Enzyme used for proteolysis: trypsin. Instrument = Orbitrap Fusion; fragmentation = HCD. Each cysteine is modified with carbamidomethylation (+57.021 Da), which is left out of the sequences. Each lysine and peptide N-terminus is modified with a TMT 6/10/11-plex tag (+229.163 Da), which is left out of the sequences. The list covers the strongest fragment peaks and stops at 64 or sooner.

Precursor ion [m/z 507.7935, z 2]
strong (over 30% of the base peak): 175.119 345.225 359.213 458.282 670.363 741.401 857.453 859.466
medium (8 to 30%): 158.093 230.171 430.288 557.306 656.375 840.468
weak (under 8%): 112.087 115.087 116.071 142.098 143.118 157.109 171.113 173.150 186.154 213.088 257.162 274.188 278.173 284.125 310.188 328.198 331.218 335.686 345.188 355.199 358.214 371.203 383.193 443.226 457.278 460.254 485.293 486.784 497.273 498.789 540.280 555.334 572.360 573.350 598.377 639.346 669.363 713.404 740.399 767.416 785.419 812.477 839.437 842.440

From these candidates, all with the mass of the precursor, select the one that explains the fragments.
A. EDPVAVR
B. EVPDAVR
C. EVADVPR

B

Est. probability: 0.99
Matched peaks:
imm R-17 112.087
int. AV-28 143.118
y1-18 157.109
y1-17 158.093
int. AV 171.113
y1 175.119
int. PD 213.088
whole tag 230.171
y2-17 257.162
y2 274.188
int. PDA 284.125
y3-17 328.198
a1 331.218
y3 345.225
b1 359.213
int. VPDA 383.193
a2 430.288
y4-17 443.226
b2 458.282
y4 460.254
prec-18(2+) 498.789
y5-17 540.280
b3 555.334
y5 557.306
y6-17 639.346
y6 656.375
b4 670.363
a5 713.404
b5 741.401
a6 812.477
b6 840.468